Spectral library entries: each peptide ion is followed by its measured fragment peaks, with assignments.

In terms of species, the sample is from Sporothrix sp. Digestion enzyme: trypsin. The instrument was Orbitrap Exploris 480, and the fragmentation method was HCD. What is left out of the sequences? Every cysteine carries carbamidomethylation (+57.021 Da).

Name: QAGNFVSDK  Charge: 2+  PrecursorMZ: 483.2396
#1 120.081, Intensität 19 = F immonium
#2 127.051, Intensität 11
#3 127.087, Intensität 16
#4 129.066, Intensität 5 = internal AG
#5 129.102, Intensität 100 = y1-H2O+
#6 130.050, Intensität 7
#7 130.086, Intensität 31 = y1-NH3+
#8 136.076, Intensität 12
#9 141.066, Intensität 5
#10 143.082, Intensität 7
#11 143.119, Intensität 6
#12 147.113, Intensität 46 = y1+
#13 154.098, Intensität 13
#14 155.081, Intensität 36
#15 158.093, Intensität 6
#16 159.077, Intensität 5
#17 171.077, Intensität 10
#18 172.072, Intensität 12 = internal GN
#19 172.109, Intensität 12 = a2+
#20 175.119, Intensität 25
#21 182.093, Intensität 10 = b2-H2O+
#22 183.076, Intensität 15 = b2-NH3+
#23 183.150, Intensität 11
#24 187.107, Intensität 13 = internal VS
#25 197.129, Intensität 6
#26 199.108, Intensität 6
#27 200.104, Intensität 5 = b2+
#28 216.134, Intensität 7
#29 226.119, Intensität 7
#30 234.146, Intensität 18
#31 240.135, Intensität 5
#32 244.130, Intensität 9 = y2-H2O+
#33 245.112, Intensität 6 = y2-NH3+
#34 247.144, Intensität 7 = internal FV
#35 255.146, Intensität 12
#36 262.139, Intensität 18 = y2+
#37 309.118, Intensität 15
#38 319.140, Intensität 6 = internal GNF
#39 326.146, Intensität 7
#40 349.172, Intensität 60 = y3+
#41 353.156, Intensität 6 = b4-H2O+
#42 354.141, Intensität 10 = b4-NH3+
#43 373.187, Intensität 6
#44 444.283, Intensität 23
#45 448.242, Intensität 17 = y4+
#46 451.737, Intensität 5
#47 454.297, Intensität 29
#48 455.289, Intensität 10
#49 472.233, Intensität 6
#50 474.232, Intensität 40 = p-H2O++
#51 476.216, Intensität 5
#52 500.229, Intensität 15 = b5-H2O+
#53 501.213, Intensität 17 = b5-NH3+
#54 522.221, Intensität 10
#55 555.265, Intensität 10
#56 595.309, Intensität 14 = y5+
#57 599.296, Intensität 7 = b6-H2O+
#58 667.351, Intensität 8
#59 674.327, Intensität 6
#60 709.354, Intensität 6 = y6+
#61 749.346, Intensität 10 = y7-NH3+
#62 766.375, Intensität 22 = y7+
#63 801.359, Intensität 8 = b8-H2O+
#64 837.399, Intensität 24 = y8+
Probability: 0.99

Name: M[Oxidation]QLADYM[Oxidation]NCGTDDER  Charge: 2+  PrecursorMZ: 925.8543
#1 127.087, Intensität 57
#2 129.102, Intensität 33
#3 136.076, Intensität 20 = Y immonium
#4 147.113, Intensität 22
#5 155.082, Intensität 47
#6 165.069, Intensität 57
#7 171.077, Intensität 20
#8 175.120, Intensität 37 = y1+
#9 203.104, Intensität 15
#10 204.087, Intensität 14
#11 212.104, Intensität 23 = b2-CH4SO+
#12 226.119, Intensität 23
#13 230.114, Intensität 18
#14 242.114, Intensität 29
#15 244.130, Intensität 27
#16 244.165, Intensität 15
#17 259.075, Intensität 25 = b2-NH3+
#18 268.129, Intensität 21
#19 276.101, Intensität 100 = b2+
#20 304.161, Intensität 68 = y2+
#21 332.147, Intensität 18
#22 389.187, Intensität 70 = b3+
#23 419.190, Intensität 24 = y3+
#24 562.262, Intensität 15
#25 569.247, Intensität 18
#26 683.343, Intensität 19
#27 692.289, Intensität 34 = y6+
#28 715.337, Intensität 16
#29 763.357, Intensität 18
#30 772.358, Intensität 23
#31 803.394, Intensität 22
#32 843.388, Intensität 15
#33 845.414, Intensität 24
#34 845.923, Intensität 53
#35 852.312, Intensität 19 = y7+
#36 864.411, Intensität 17
#37 892.932, Intensität 32
#38 896.921, Intensität 18
#39 897.418, Intensität 25
#40 907.410, Intensität 35
#41 908.433, Intensität 49
#42 912.438, Intensität 16
#43 916.427, Intensität 27
#44 966.372, Intensität 30 = y8+
#45 969.468, Intensität 24
#46 1002.501, Intensität 16
#47 1049.397, Intensität 18 = y9-CH4SO+
#48 1052.529, Intensität 14
#49 1113.396, Intensität 19 = y9+
#50 1212.466, Intensität 35 = y10-CH4SO+
#51 1223.616, Intensität 22
#52 1276.472, Intensität 25 = y10+
#53 1280.650, Intensität 20
#54 1281.636, Intensität 15
#55 1295.624, Intensität 39
#56 1327.486, Intensität 37 = y11-CH4SO+
#57 1391.503, Intensität 28 = y11+
#58 1398.528, Intensität 42 = y12-CH4SO+
#59 1462.552, Intensität 38
#60 1463.536, Intensität 28
#61 1511.621, Intensität 25 = y13-CH4SO+
#62 1576.618, Intensität 23
#63 1694.798, Intensität 19
#64 1695.768, Intensität 24
Probability: 0.99